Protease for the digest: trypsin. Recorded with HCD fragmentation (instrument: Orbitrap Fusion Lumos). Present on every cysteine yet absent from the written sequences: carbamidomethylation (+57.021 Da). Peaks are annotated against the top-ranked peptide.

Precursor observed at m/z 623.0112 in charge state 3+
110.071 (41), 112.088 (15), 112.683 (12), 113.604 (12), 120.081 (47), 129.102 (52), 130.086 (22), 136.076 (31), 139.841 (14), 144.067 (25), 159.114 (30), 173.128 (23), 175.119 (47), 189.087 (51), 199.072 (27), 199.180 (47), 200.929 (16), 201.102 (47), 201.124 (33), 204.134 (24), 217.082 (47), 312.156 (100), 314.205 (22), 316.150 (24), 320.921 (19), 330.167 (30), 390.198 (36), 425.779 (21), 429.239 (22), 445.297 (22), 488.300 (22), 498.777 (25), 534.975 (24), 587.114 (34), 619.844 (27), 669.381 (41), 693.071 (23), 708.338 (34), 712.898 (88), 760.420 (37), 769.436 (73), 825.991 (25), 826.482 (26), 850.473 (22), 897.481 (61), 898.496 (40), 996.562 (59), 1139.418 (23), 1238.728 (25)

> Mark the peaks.
204.134 → y2 +GK
390.198 → y4 +GE
760.420 → y7 +ELK
897.481 → y8 +H
996.562 → y9 +V
498.777 → y9(2+)
619.844 → y11(2+) +EI
669.381 → y12(2+) +V
712.898 → y13(2+) +S
769.436 → y14(2+) +L
825.991 → y15(2+) +L
217.082 → b2 +DT
330.167 → b3 +L
129.102 → y1-18
130.086 → y1-17
316.150 → y3-17
199.072 → b2-18
312.156 → b3-18
189.087 → a2
173.128 → LS-28 internal
201.124 → LS internal
429.239 → LSVE internal
110.071 → H immonium

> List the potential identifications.
DTLLSVEIVHELKGEGK (99%)